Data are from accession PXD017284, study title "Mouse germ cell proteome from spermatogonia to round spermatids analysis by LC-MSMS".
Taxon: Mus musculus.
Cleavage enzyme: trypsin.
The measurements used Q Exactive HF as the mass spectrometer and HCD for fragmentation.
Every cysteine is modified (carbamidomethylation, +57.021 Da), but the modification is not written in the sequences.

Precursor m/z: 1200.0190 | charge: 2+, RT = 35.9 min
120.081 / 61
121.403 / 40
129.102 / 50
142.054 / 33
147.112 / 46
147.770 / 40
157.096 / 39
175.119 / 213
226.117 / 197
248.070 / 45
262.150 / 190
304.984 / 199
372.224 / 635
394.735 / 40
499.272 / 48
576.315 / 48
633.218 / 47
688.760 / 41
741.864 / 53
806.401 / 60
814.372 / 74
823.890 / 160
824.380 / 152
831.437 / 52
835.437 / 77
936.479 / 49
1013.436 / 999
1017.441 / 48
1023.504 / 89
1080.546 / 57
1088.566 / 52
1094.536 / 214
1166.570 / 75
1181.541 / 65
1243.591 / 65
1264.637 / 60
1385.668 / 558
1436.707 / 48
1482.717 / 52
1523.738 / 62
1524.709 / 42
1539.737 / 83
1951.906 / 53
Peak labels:
147.11 y1+
372.22 y3+
576.32 y5+
835.44 y8+
936.48 y9+
1023.50 y10+
1094.54 y11+
1264.64 y13+
1436.71 y15+
1523.74 y16+
633.22 b6+
129.10 y1-H2O+
157.10 a2+
120.08 imm F
Proposed peptide: SPSCSNQDSGDAVASTSTAGFPQK
Posterior probability: 0.90
Alternative assignments: -
Molecular formula: C96H151N29O41S; Calculated mass: 2398.0343 Da; Error: -4.5 ppm; Bonds covered: 11 of 23; Observed mass: 2398.023 Da